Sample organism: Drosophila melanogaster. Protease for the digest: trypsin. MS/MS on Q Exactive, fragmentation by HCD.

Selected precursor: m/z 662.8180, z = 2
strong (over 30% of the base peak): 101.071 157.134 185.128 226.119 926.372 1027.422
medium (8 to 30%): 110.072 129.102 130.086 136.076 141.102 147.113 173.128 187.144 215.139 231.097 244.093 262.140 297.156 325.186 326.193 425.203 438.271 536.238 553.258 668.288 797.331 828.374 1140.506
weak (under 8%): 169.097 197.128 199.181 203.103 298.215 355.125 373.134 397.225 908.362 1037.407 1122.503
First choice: ALLTEEDQYDK
Reliability: 0.99
Monoisotopic mass: 1323.6194 Da
Precursor mass error: +1.5 ppm
Cleavages seen: 9 of 10
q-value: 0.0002
Taxon: Drosophila melanogaster
Measured neutral mass: 1323.621 Da
Residues whose order the peaks leave open: A1-L2
Assigned peaks: y1 +K (147.11), y2 +D (262.14), y3 +Y (425.20), y4 +Q (553.26), y5 +D (668.29), y6 +E (797.33), y7 +E (926.37), y8 +T (1027.42), y9 +L (1140.51), b2 +AL (185.13), b3 +L (298.22), y1-H2O (129.10), y1-NH3 (130.09), y4-NH3 (536.24), y7-H2O (908.36), y9-H2O (1122.50), a2 (157.13), internal-LT-CO (187.14), internal-LT-H2O (197.13), internal-TE-CO (203.10), internal-LT (215.14), internal-TE (231.10), internal-DQ (244.09), internal-EDQ-H2O (355.13), internal-EDQ (373.13), imm. Q (101.07), imm. Y (136.08)